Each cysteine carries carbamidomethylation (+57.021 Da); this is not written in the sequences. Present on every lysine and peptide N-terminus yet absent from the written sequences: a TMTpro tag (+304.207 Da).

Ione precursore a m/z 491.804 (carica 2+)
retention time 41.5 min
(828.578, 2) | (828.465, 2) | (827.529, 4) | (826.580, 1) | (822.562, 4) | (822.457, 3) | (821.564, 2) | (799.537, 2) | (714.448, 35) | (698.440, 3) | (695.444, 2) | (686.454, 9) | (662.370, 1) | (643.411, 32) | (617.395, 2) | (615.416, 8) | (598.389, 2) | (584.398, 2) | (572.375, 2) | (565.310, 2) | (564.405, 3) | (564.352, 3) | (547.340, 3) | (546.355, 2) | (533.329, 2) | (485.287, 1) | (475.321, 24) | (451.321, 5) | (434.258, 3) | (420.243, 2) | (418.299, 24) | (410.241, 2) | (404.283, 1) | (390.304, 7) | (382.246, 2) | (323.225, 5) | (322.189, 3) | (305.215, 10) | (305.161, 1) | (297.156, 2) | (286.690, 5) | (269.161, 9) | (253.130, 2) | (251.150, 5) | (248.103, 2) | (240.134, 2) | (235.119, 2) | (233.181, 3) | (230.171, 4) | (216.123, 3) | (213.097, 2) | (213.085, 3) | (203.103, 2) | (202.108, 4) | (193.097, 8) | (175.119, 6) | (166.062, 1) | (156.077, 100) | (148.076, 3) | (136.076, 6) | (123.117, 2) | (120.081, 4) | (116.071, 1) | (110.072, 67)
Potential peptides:
1) LGPAALH: firm
Mods: only the fixed ones; Chemical formula: C39[13C]7H76N10[15N]2O11; Theoretical neutral mass: 981.5932 Da; Share of listed intensity explained: 74%; Backbone bonds with an ion: 6 of 6; Protein match: ATPase family gene 2 protein homolog B (AFG2B, Q9BVQ7); Organism: Homo sapiens; Precursor neutral mass: 981.593 Da; Peptide ends: one end was not made by the enzyme; Order not fixed by the main ion series: none
Ion assignments: 110.072 imm. H, 156.077 y1+, 240.134 int PAA, 251.150 y2-H2O+, 269.161 y2+, 297.156 int GPAA, 305.215 whole tag, 322.189 y3-H2O+, 390.304 a1+, 418.299 b1+, 475.321 b2+, 565.310 y6+, 572.375 b3+, 615.416 a4+, 643.411 b4+, 686.454 a5+, 714.448 b5+, 799.537 a6+, 827.529 b6+

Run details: The material is from Homo sapiens. Experimental condition: material: cells; health: childhood B cell precursor acute lymphoblastic leukemia; extract: soluble protein after heat treatment; fraction: 55. Digestion was done with trypsin. Mass spectrometer: Q Exactive HF. Fragmentation method: HCD.